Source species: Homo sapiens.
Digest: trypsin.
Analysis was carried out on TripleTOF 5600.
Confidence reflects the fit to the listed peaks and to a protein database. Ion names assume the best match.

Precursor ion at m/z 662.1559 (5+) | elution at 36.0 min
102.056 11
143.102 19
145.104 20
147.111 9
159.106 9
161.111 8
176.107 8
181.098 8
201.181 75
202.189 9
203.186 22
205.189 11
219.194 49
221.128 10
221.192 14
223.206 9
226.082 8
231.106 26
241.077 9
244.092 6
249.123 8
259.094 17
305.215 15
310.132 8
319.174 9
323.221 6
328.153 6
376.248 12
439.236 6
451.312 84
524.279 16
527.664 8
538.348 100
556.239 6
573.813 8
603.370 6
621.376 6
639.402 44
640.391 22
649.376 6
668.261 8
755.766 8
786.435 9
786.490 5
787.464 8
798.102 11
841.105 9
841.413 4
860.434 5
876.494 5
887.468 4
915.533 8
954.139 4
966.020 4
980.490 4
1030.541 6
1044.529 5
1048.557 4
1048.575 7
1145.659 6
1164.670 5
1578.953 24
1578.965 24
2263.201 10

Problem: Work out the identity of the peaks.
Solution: {"y(1) +K(+304.21)": 451.312, "y(2) +S": 538.348, "y(3) +T": 639.402, "y(18)+++": 887.468, "b(1) +(+304.21)-A": 376.248, "b(5)++": 439.236, "b(8)++ +VAV": 573.813, "b(9) +K(+304.21)": 1578.953, "b(15)": 2263.201, "b(16)+++ +E": 798.102, "b(17)+++ +E": 841.105, "y(3)-H2O": 621.376, "b(5)-NH3": 860.434, "b(7)-NH3": 1030.541, "immonium E": 102.056}

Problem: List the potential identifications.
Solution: (+304.21)-ADRETVAVK(+304.21)PTENNEEEFTSK(+304.21)
Confidence in the match: secure, 99%

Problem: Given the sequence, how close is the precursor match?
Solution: Since the calculated m/z is 662.1574, the error works out to -2.3 ppm.

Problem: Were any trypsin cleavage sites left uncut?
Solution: Yes, 1: after R3.

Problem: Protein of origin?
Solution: Eukaryotic translation initiation factor 5B (EIF5B, O60841), residues 74 to 94.